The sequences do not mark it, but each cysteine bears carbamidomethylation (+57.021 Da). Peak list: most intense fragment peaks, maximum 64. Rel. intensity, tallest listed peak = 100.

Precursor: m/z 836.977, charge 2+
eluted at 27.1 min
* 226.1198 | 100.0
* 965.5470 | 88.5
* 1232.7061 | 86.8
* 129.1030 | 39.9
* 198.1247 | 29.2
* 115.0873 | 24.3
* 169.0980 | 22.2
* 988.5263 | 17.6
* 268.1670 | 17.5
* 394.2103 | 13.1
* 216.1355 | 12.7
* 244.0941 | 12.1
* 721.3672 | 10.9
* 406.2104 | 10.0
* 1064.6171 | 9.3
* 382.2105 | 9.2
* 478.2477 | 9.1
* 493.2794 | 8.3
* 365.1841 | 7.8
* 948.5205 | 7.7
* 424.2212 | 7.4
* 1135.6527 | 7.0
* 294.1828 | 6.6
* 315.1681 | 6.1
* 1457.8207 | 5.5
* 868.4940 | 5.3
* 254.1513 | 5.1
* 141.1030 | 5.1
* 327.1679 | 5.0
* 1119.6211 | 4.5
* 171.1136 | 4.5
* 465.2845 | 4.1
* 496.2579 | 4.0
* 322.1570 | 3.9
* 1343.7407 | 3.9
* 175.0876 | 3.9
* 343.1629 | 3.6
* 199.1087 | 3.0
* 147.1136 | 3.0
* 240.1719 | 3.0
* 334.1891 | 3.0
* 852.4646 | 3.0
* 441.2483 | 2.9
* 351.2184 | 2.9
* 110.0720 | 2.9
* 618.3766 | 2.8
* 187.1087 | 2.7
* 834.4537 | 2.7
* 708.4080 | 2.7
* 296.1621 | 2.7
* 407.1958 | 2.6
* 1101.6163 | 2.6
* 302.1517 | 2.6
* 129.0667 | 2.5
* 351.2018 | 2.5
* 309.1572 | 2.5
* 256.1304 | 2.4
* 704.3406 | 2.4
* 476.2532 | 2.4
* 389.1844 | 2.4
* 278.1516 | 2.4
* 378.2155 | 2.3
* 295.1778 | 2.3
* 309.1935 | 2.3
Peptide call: SKPQPAVPPRPSADLI
ID confidence: 0.90
Chemical formula: C75H125N21O22 | Calculated mass: 1671.9308 Da | Cleavages seen: 6 of 15
Explained peaks:
* 226.1198 | 100.0 (?)
* 965.5470 | 88.5 (y9)
* 1232.7061 | 86.8 (y12)
* 129.1030 | 39.9 (?)
* 198.1247 | 29.2 (b2-H2O)
* 115.0873 | 24.3 (?)
* 169.0980 | 22.2 (?)
* 988.5263 | 17.6 (?)
* 268.1670 | 17.5 (PAV internal)
* 394.2103 | 13.1 (PQPA internal)
* 216.1355 | 12.7 (b2)
* 244.0941 | 12.1 (?)
* 721.3672 | 10.9 (?)
* 406.2104 | 10.0 (?)
* 1064.6171 | 9.3 (y10)
* 382.2105 | 9.2 (?)
* 478.2477 | 9.1 (?)
* 493.2794 | 8.3 (PQPAV internal)
* 365.1841 | 7.8 (?)
* 948.5205 | 7.7 (y9-NH3)
* 424.2212 | 7.4 (b4-NH3)
* 1135.6527 | 7.0 (y11)
* 294.1828 | 6.6 (VPP internal)
* 315.1681 | 6.1 (?)
* 1457.8207 | 5.5 (y14)
* 868.4940 | 5.3 (y8)
* 254.1513 | 5.1 (?)
* 141.1030 | 5.1 (?)
* 327.1679 | 5.0 (?)
* 1119.6211 | 4.5 (?)
* 171.1136 | 4.5 (?)
* 465.2845 | 4.1 (?)
* 496.2579 | 4.0 (?)
* 322.1570 | 3.9 (?)
* 1343.7407 | 3.9 (y13-NH3)
* 175.0876 | 3.9 (?)
* 343.1629 | 3.6 (?)
* 199.1087 | 3.0 (b2-NH3)
* 147.1136 | 3.0 (?)
* 240.1719 | 3.0 (?)
* 334.1891 | 3.0 (?)
* 852.4646 | 3.0 (?)
* 441.2483 | 2.9 (b4)
* 351.2184 | 2.9 (PPR internal)
* 110.0720 | 2.9 (?)
* 618.3766 | 2.8 (PAVPPR internal)
* 187.1087 | 2.7 (?)
* 834.4537 | 2.7 (?)
* 708.4080 | 2.7 (b7)
* 296.1621 | 2.7 (b3-NH3)
* 407.1958 | 2.6 (?)
* 1101.6163 | 2.6 (?)
* 302.1517 | 2.6 (?)
* 129.0667 | 2.5 (?)
* 351.2018 | 2.5 (?)
* 309.1572 | 2.5 (?)
* 256.1304 | 2.4 (PSA internal)
* 704.3406 | 2.4 (?)
* 476.2532 | 2.4 (?)
* 389.1844 | 2.4 (?)
* 278.1516 | 2.4 (?)
* 378.2155 | 2.3 (?)
* 295.1778 | 2.3 (b3-H2O)
* 309.1935 | 2.3 (?)

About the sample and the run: The sample comes from Homo sapiens. Sample conditions: clinical group: histologically normal; time: adult; material: monocytes; extract: basic reversed-phase peptide fractionation; method: basic reversed-phase fractionation, LTQ Orbitrap Velos; fraction: 04. Fragment ions were generated by HCD.